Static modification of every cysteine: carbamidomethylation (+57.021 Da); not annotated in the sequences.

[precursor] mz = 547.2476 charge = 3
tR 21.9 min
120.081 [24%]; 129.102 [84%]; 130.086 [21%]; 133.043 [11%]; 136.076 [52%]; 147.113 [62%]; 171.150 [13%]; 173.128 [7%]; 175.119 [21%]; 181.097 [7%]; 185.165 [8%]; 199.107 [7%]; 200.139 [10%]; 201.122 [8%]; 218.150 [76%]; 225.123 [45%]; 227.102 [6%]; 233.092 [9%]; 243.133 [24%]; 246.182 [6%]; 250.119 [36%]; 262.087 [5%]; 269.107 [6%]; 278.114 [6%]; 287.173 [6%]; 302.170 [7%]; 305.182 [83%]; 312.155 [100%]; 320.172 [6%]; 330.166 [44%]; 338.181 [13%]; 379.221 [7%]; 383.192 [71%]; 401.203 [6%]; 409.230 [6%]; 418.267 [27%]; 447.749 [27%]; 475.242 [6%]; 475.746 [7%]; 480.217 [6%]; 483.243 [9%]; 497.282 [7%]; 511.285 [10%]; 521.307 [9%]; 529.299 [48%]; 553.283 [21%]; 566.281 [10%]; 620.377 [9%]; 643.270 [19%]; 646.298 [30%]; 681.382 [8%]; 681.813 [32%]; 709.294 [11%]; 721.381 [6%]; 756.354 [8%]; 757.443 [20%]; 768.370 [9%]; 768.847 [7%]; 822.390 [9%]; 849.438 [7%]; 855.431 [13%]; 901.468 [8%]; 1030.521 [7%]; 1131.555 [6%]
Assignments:
- 133.043: imm(C(cam))
- 136.076: imm(Y)
- 175.119: y1+
- 250.119: a2+
- 278.114: b2+
- 409.230: y3+
- 553.283: y5+
- 566.281: y10++
- 646.298: y11++
- 681.382: y6+
- 681.813: y12++
- 901.468: y8+
- 1030.521: y9+
- 1131.555: y10+
Sequence: NYACTEGYKGSPHR - 99%
Mods: only the fixed ones | Elemental formula: C69H102N22O23S | Calculated mass: 1638.7209 Da | Error: +0.0 ppm | Matched intensity: 20% | Cleavages seen: 9 of 13 | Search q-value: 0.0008 | Protein: Sushi domain-containing protein (A0A8C4NNZ1) | Location: 526-539 | Protein's organism: Dicentrarchus labrax | Precursor neutral mass: 1638.721 Da

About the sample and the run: The origin of the sample is Dicentrarchus labrax. Experimental condition: material: blood serum. Digestion protease: trypsin. Spectrometer: Orbitrap Exploris 480.